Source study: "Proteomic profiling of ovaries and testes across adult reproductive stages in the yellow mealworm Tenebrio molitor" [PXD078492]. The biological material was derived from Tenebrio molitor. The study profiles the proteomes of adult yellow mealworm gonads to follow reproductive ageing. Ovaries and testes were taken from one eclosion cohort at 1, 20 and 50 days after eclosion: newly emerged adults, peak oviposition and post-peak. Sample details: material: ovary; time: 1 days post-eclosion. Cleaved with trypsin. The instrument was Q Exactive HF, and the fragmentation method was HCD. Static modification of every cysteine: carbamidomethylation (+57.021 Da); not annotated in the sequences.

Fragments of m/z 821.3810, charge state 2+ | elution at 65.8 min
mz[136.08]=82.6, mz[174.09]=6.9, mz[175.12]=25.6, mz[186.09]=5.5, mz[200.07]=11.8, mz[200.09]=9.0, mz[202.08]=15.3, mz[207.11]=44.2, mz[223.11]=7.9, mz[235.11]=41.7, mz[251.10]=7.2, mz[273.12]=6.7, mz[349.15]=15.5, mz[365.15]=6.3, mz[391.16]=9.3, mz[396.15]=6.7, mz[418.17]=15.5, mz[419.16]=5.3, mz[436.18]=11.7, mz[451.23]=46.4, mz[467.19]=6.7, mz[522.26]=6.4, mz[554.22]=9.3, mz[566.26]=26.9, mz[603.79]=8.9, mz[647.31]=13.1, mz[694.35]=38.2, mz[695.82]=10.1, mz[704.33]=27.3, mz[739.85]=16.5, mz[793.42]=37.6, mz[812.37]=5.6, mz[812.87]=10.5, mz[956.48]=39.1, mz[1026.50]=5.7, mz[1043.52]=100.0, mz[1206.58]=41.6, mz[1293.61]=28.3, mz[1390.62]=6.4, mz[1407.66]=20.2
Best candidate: YANSYSYVKDFER [99%]
Modified residues: none | Formula: C75H104N18O24 | Calculated monoisotopic mass: 1640.7471 Da | Backbone bonds with an ion: 11 of 12 | Precursor neutral mass: 1640.747 Da | Residues whose order the peaks leave open: F11-E12
Peak annotations: {"y1": 175.12, "y3": 451.23, "y4": 566.26, "y5": 694.35, "y6": 793.42, "y7": 956.48, "y8": 1043.52, "y8^2": 522.26, "y9": 1206.58, "y9^2": 603.79, "y10": 1293.61, "y10^2": 647.31, "y11": 1407.66, "y11^2": 704.33, "y12^2": 739.85, "b2": 235.11, "b3": 349.15, "b4": 436.18, "y8-17": 1026.50, "y11-17": 1390.62, "y11-17^2": 695.82, "b4-18": 418.17, "a2": 207.11, "precursor-18^2": 812.37, "precursor-17^2": 812.87, "internal NS-28": 174.09, "internal AN": 186.09, "internal NS": 202.08, "internal SY-28": 223.11, "internal SY": 251.10, "internal ANS": 273.12, "internal NSY": 365.15, "Imm-Y": 136.08}